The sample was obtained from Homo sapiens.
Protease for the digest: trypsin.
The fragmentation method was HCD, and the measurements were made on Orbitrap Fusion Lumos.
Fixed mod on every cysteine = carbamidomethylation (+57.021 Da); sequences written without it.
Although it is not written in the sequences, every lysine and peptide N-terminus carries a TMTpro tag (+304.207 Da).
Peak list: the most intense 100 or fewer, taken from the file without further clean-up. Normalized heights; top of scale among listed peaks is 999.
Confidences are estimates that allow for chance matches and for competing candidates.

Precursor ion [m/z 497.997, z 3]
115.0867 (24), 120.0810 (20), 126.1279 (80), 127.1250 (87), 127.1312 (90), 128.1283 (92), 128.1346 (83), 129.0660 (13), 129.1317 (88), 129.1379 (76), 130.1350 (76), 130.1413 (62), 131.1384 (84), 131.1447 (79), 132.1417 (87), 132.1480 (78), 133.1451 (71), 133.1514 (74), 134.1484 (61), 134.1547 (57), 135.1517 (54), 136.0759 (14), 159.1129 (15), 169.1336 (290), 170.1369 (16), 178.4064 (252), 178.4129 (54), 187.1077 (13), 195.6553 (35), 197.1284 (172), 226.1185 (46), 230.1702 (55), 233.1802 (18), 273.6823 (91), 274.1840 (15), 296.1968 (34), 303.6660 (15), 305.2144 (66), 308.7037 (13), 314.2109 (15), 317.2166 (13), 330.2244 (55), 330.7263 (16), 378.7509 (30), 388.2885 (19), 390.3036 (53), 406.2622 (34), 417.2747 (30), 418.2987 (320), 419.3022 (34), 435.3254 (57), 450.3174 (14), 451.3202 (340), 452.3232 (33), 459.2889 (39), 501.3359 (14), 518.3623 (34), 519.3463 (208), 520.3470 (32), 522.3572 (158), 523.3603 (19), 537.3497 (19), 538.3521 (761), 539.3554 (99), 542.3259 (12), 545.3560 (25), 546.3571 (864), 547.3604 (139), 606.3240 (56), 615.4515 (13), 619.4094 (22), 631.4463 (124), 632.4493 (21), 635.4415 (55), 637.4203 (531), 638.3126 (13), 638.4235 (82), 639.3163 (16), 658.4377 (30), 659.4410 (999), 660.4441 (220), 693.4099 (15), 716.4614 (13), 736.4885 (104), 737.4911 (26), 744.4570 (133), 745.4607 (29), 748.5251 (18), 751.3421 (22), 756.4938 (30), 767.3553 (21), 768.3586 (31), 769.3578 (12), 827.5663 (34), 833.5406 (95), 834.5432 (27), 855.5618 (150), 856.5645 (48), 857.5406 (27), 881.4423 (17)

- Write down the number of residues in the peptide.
  8 amino acid residues.

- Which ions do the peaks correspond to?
  451.3202 [y1 +K] | 538.3521 [y2 +S] | 637.4203 [y3 +V] | 736.4885 [y4 +V] | 833.5406 [y5 +P] | 417.2747 [y5 2+] | 418.2987 [b1 +I] | 546.3571 [b2 +Q] | 659.4410 [b3 +L] | 756.4938 [b4 +P] | 855.5618 [b5 +V] | 619.4094 [y3-H2O] | 390.3036 [a1] | 518.3623 [a2] | 631.4463 [a3] | 827.5663 [a5] | 159.1129 [internal VS-CO] | 169.1336 [internal PV-CO] | 187.1077 [internal VS] | 197.1284 [internal PV] | 296.1968 [internal PVV] | 305.2144 [intact tag] | 126.1279 [reporter ion] | 127.1250 [reporter ion] | 127.1312 [reporter ion] | 128.1283 [reporter ion] | 128.1346 [reporter ion] | 129.1317 [reporter ion] | 129.1379 [reporter ion] | 130.1350 [reporter ion] | 130.1413 [reporter ion] | 131.1384 [reporter ion] | 131.1447 [reporter ion] | 132.1417 [reporter ion] | 132.1480 [reporter ion] | 133.1451 [reporter ion] | 133.1514 [reporter ion] | 134.1484 [reporter ion] | 134.1547 [reporter ion] | 135.1517 [reporter ion] | 170.1369 [internal PV-CO 13C] | 419.3022 [b1 13C] | 452.3232 [y1 13C] | 539.3554 [y2 13C] | 547.3604 [b2 13C] | 632.4493 [a3 13C] | 638.4235 [y3 13C] | 660.4441 [b3 13C] | 737.4911 [y4 13C] | 834.5432 [y5 13C] | 856.5645 [b5 13C]

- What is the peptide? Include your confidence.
  IQLPVVSK, 99%

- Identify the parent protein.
  Proliferation marker protein Ki-67 (MKI67, P46013), residues 39 to 46.

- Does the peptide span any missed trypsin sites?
  No missed sites.

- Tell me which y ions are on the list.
  y1, y2, y3, y4 and y5.

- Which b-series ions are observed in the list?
  b1, b2, b3, b4 and b5.